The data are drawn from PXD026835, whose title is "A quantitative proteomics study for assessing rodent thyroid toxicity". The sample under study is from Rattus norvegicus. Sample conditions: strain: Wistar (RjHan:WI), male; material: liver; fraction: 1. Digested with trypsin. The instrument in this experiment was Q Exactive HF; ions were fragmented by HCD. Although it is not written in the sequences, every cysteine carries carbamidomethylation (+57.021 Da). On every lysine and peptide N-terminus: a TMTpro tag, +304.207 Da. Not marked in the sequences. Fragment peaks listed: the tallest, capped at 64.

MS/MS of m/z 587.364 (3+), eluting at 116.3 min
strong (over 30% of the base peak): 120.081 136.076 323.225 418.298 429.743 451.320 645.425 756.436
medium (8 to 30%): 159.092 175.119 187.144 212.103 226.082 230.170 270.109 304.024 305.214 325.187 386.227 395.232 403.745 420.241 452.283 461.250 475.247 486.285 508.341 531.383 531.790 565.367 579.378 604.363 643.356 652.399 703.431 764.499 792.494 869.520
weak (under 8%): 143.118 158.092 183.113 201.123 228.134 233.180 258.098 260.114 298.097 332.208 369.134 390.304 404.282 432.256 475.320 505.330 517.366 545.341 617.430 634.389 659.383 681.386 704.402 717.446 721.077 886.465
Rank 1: LLNFVLPNISLGR
Match confidence: near certain
Other possibilities: none
Mods: only the fixed ones
Theoretical neutral mass: 1759.0681 Da
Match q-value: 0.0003
Protein: Monoglyceride lipase (Mgll, Q8R431)
Organism: Rattus norvegicus
Ions assigned:
m/z 175.119: y1
m/z 432.256: y4
m/z 545.341: y5
m/z 659.383: y6
m/z 756.436: y7
m/z 869.520: y8
m/z 418.298: b1
m/z 531.383: b2
m/z 645.425: b3
m/z 792.494: b4
m/z 158.092: y1-NH3
m/z 390.304: a1
m/z 617.430: a3
m/z 764.499: a4
m/z 325.187: int(LPN)
m/z 120.081: Imm-F
m/z 305.214: whole tag